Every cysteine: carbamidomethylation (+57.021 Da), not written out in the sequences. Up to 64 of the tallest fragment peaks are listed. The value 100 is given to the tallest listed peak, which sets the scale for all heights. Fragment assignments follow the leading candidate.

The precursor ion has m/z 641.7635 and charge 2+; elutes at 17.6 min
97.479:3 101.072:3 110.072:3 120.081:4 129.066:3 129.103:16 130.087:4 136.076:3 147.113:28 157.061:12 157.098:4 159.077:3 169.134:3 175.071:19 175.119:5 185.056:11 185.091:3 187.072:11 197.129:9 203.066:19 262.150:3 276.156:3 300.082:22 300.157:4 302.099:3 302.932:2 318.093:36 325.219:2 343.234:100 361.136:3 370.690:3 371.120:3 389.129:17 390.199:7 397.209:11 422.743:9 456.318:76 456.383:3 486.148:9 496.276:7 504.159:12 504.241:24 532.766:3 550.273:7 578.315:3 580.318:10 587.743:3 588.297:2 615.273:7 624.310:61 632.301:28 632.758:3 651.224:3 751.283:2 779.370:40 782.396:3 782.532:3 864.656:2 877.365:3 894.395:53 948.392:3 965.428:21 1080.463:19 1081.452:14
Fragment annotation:
101.072	Q immonium
120.081	F immonium
129.103	y1-H2O+
130.087	y1-NH3+
147.113	y1+
159.077	internal-DA-CO
175.071	a2+
185.056	b2-H2O+
187.072	internal-DA
203.066	b2+
276.156	y2+
300.082	b3-H2O+
302.099	internal-DAD
318.093	b3+
361.136	a4+
371.120	b4-H2O+
389.129	b4+
390.199	y3+
486.148	b5-H2O+
504.159	b5+
504.241	y4+
615.273	y5-NH3+
632.301	y5+
632.758	prec-H2O++
651.224	b6+
779.370	y6+
877.365	y7-NH3+
894.395	y7+
965.428	y8+
1080.463	y9+
Candidates: {"N[Deamidated]SDADFQNNEK": 0.99}
Mods: deamidation on N1
Chemical formula: C51H75N15O24
Monoisotopic mass: 1281.5109 Da
Precursor mass error: +1.2 ppm
From protein: E3 SUMO-protein ligase NSE2 (NSMCE2, Q96MF7)
Protein positions: 115-125
Species: Homo sapiens
Neutral mass: 1281.512 Da
Order not shown by the fragments: N1-S2

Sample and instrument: The analysed material came from Homo sapiens. Protease: trypsin. Fragmented using HCD.